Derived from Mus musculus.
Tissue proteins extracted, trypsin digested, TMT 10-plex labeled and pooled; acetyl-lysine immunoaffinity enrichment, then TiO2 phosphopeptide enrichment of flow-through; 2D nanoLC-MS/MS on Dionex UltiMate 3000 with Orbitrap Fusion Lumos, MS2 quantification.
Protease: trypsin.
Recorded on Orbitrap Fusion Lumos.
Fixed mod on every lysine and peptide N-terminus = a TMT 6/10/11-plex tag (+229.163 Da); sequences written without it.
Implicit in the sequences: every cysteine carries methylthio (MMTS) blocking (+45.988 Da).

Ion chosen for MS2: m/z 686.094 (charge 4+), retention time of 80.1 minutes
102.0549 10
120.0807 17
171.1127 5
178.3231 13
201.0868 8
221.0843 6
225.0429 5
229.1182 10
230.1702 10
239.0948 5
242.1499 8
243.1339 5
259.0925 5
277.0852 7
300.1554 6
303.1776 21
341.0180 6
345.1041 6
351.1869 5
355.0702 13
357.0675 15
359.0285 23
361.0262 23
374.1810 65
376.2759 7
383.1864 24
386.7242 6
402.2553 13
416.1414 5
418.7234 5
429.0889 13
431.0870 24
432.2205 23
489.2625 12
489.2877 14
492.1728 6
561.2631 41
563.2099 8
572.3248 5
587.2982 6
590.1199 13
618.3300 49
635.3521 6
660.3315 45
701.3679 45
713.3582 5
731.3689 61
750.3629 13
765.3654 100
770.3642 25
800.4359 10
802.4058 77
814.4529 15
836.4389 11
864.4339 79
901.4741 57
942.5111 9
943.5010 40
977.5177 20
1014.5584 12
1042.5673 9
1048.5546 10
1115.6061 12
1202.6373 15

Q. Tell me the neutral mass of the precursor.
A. The expression (m/z − 1.00728) × 4 evaluates to 2740.347 Da.

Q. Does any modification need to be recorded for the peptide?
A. Yes, specifically oxidation on M5.

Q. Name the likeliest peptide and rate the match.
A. TASEM(+15.99)VLADDNFSTIVAAVEEGRA [confident]

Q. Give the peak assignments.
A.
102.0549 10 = imm E
120.0807 17 = imm F
171.1127 5 = int VA
178.3231 13 = unassigned
201.0868 8 = unassigned
221.0843 6 = unassigned
225.0429 5 = unassigned
229.1182 10 = int VE
230.1702 10 = cleaved tag
239.0948 5 = unassigned
242.1499 8 = int VAA
243.1339 5 = unassigned
259.0925 5 = int EE
277.0852 7 = int EM(+15.99)
300.1554 6 = int LAD
303.1776 21 = y3
341.0180 6 = unassigned
345.1041 6 = int DDN
351.1869 5 = unassigned
355.0702 13 = unassigned
357.0675 15 = unassigned
359.0285 23 = unassigned
361.0262 23 = unassigned
374.1810 65 = unassigned
376.2759 7 = unassigned
383.1864 24 = unassigned
386.7242 6 = unassigned
402.2553 13 = b2
416.1414 5 = int ADDN
418.7234 5 = unassigned
429.0889 13 = unassigned
431.0870 24 = unassigned
432.2205 23 = y4
489.2625 12 = unassigned
489.2877 14 = b3
492.1728 6 = int DDNF
561.2631 41 = y5
563.2099 8 = unassigned
572.3248 5 = unassigned
587.2982 6 = unassigned
590.1199 13 = unassigned
618.3300 49 = b4
635.3521 6 = unassigned
660.3315 45 = y6
701.3679 45 = b5-64
713.3582 5 = y7-18
731.3689 61 = y7
750.3629 13 = unassigned
765.3654 100 = b5
770.3642 25 = unassigned
800.4359 10 = b6-64
802.4058 77 = y8
814.4529 15 = unassigned
836.4389 11 = a6
864.4339 79 = b6
901.4741 57 = y9
942.5111 9 = unassigned
943.5010 40 = unassigned
977.5177 20 = b7
1014.5584 12 = y10
1042.5673 9 = unassigned
1048.5546 10 = b8
1115.6061 12 = y11
1202.6373 15 = y12